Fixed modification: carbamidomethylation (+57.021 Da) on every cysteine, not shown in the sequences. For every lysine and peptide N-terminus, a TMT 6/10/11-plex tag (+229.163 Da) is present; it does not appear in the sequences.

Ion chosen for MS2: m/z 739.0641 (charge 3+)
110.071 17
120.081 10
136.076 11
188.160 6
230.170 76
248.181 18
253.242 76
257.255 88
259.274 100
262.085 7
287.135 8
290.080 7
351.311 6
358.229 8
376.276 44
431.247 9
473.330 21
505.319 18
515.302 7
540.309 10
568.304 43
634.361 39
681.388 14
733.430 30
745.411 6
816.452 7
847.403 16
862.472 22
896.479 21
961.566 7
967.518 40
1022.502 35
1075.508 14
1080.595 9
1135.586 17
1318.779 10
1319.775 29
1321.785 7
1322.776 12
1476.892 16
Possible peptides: {"NSHLTNALLCEVEEK": "99%"}
Chemical formula: C89[13C]8H161N23[15N]2O31S
Monoisotopic mass: 2214.1720 Da
Mass error: -0.7 ppm
Bonds covered: 12 of 14
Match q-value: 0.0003
Protein match: Eukaryotic translation initiation factor 3 subunit H (MGAL_10B032148, A0A8B6CXE3)
Organism: Mytilus galloprovincialis
Precursor neutral mass: 2214.170 Da
Residues whose order the peaks leave open: N1-S2, T5-N6
Peak labels: {"230.170": "whole tag", "376.276": "y1", "568.304": "b3", "967.518": "b7", "634.361": "y3", "1022.502": "y6", "733.430": "y4", "862.472": "y5", "896.479": "b6", "505.319": "y2", "1135.586": "y7", "110.071": "immonium H", "681.388": "b4", "540.309": "a3", "1080.595": "b8", "431.247": "b2", "287.135": "internal TNA"}

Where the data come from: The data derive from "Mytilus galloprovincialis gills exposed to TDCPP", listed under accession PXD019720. The sample material stems from Mytilus galloprovincialis. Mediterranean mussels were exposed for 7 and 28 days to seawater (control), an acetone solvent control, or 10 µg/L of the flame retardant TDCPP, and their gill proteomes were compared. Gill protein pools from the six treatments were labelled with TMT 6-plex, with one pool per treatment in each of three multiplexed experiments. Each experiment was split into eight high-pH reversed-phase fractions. Recorded for this sample: run type: fraction series; material: gills; mixed conditions: control, solvent control (acetone) and TDCPP 10 µg/L at 7 and 28 days; extract: high pH reversed-phase peptide fraction; fraction: fraction 6. Enzymatic digestion was performed using trypsin. The mass spectrometer used for acquisition was LTQ Orbitrap Elite.